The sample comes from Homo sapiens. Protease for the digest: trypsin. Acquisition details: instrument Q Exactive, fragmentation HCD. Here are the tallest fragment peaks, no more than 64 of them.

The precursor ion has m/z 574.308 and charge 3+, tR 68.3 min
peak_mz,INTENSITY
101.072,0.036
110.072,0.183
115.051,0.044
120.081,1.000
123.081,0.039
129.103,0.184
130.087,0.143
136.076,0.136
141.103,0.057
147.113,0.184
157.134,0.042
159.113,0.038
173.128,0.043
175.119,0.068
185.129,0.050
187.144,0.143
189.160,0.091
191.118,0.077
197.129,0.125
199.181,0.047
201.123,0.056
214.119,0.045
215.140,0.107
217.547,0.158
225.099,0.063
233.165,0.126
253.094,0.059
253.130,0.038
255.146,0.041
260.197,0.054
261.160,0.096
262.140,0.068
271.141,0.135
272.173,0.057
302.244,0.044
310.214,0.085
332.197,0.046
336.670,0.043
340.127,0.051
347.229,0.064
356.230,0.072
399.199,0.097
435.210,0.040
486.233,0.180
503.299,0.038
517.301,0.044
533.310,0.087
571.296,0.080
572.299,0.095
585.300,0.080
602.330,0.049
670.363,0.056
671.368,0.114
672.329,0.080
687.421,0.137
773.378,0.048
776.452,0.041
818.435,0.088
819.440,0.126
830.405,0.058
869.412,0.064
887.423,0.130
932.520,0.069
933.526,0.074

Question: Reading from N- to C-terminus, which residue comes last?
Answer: It is lysine (K).

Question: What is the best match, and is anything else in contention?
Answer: LK[GG]LFAFGGTSVSHDK
Certainty: secure

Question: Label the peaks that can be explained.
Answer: 110.072 = imm H, 115.051 = internal-GG, 120.081 = imm F, 129.103 = y1-H2O, 130.087 = y1-NH3, 147.113 = y1, 225.099 = internal-SH, 233.165 = internal-LF-CO, 253.094 = internal-HD, 261.160 = internal-LF, 262.140 = y2, 332.197 = internal-LFA, 336.670 = y6²⁺, 340.127 = internal-SHD, 356.230 = b2, 399.199 = y3, 435.210 = y9-H2O²⁺, 486.233 = y4, 503.299 = internal-K[GG]LF, 585.300 = y5, 672.329 = y6, 687.421 = b5, 773.378 = y7, 830.405 = y8, 869.412 = y9-H2O, 887.423 = y9